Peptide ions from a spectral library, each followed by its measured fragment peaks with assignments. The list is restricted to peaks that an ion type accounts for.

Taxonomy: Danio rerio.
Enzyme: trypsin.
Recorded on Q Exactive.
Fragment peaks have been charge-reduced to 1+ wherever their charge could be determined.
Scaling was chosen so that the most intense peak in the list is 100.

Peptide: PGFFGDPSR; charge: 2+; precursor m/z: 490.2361
- 120.081	99.7 (immonium F)
- 127.087	12.3 (a2)
- 155.081	66.9 (b2)
- 175.119	29.3 (y1)
- 302.150	28.6 (b3)
- 342.174	11.4 (y3-NH3)
- 359.203	100.0 (y3)
- 531.251	23.7 (y5)
- 678.319	32.2 (y6)
- 825.384	22.7 (y7)
- 882.409	50.5 (y8)
Confidence: confident, 99%

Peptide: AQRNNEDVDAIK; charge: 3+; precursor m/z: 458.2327
- 101.071	10.3 (immonium Q)
- 102.055	40.6 (immonium E)
- 129.102	64.5 (y1-H2O)
- 130.086	51.0 (y1-NH3)
- 147.113	100.0 (y1)
- 183.076	15.3 (b2-NH3)
- 187.107	11.4 (internal DV-CO)
- 200.103	11.3 (b2)
- 215.102	15.2 (internal DV)
- 260.197	27.8 (y2)
- 330.130	17.1 (internal DVD)
- 331.234	34.3 (y3)
- 401.167	24.8 (internal DVDA)
- 446.260	42.1 (y4)
- 470.244	14.4 (b4)
- 545.330	38.0 (y5)
- 567.257	13.7 (b5-NH3)
- 584.286	38.7 (b5)
- 642.807	9.1 (y11-NH3++)
- 660.353	47.7 (y6)
- 811.330	9.9 (b7-NH3)
- 1173.579	22.4 (y10)
- 1301.637	21.5 (y11)
Confidence: confident, 99%